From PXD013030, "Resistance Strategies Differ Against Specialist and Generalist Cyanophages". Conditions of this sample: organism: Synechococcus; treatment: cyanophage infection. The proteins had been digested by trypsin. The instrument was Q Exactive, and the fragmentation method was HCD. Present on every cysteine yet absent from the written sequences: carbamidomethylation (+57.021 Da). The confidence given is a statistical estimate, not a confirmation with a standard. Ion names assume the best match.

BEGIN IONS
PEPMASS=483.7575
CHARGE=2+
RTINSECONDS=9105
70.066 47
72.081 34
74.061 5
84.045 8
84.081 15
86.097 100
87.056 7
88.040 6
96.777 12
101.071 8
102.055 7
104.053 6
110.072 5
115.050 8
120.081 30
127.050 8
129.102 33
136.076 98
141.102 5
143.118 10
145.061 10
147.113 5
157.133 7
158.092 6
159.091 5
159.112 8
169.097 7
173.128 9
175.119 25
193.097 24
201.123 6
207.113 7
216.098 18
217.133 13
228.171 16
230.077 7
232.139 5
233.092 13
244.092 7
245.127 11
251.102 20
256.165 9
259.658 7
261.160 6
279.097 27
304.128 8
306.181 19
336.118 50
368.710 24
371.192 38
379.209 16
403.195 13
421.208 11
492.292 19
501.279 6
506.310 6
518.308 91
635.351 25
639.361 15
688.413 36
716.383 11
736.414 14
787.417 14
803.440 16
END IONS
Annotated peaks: 70.066 [Imm-P], 72.081 [Imm-V], 86.097 [Imm-L/I], 88.040 [Imm-D], 120.081 [Imm-F], 136.076 [Imm-Y], 158.092 [y(1)-NH3], 175.119 [y(1)], 217.133 [int. PF-CO], 245.127 [int. PF], 251.102 [a(2)], 259.658 [y(4) 2+], 279.097 [b(2)], 336.118 [b(3)], 501.279 [y(4)-NH3], 518.308 [y(4)], 688.413 [y(6)], 803.440 [y(7)]
First choice: YDGLPFVR
Certainty: 98%
Alternative assignments: n/a
PTMs: none; Elemental formula: C46H67N11O12; Monoisotopic mass: 965.4971 Da; Precursor error: +3.5 ppm; Share of listed intensity explained: 54%; Cleavages seen: 5 of 7; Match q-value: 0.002; Observed mass: 965.500 Da; Cleavage: one end was not made by the enzyme